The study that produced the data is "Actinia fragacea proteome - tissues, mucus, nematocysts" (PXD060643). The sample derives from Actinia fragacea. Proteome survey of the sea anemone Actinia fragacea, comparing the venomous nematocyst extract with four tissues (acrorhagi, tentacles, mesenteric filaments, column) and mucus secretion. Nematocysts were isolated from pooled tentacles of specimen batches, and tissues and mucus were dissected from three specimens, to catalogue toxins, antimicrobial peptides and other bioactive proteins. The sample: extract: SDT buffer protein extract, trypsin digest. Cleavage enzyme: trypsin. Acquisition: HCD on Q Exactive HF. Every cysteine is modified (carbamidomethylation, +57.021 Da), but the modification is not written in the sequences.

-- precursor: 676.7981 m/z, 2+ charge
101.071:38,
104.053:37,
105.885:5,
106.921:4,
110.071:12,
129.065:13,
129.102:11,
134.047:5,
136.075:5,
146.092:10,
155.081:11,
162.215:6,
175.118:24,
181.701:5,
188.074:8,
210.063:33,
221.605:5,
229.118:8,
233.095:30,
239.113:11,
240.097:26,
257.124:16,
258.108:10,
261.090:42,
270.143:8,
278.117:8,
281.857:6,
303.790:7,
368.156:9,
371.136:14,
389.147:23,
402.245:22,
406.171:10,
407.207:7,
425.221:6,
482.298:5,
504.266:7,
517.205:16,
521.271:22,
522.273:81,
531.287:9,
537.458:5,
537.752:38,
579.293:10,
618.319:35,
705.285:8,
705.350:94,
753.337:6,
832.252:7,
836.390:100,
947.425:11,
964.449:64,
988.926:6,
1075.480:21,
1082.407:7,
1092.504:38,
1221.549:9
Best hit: MEQQMSSENIR - 99%
Chemical formula: C52H89N17O21S2; Precursor mass error: -3.2 ppm; Matched intensity: 66%; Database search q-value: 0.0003; Source protein: Trichohyalin-like isoform X1 (LOC116302387, A0A6P8IMB6); Position in protein: 2025-2035; Measured neutral mass: 1351.582 Da; Stretches of unproven order: N9-I10
Annotation:
- 175.118: y1 +R
- 402.245: y3 +NI
- 531.287: y4 +E
- 618.319: y5 +S
- 705.350: y6 +S
- 836.390: y7 +M
- 964.449: y8 +Q
- 1092.504: y9 +Q
- 1221.549: y10 +E
- 261.090: b2 +ME
- 389.147: b3 +Q
- 517.205: b4 +Q
- 947.425: y8-NH3
- 1075.480: y9-NH3
- 537.752: y9-H2O^2+
- 371.136: b3-H2O
- 233.095: a2
- 240.097: internal-EQ-H2O
- 257.124: internal-QQ
- 258.108: internal-EQ
- 101.071: Imm-Q
- 104.053: Imm-M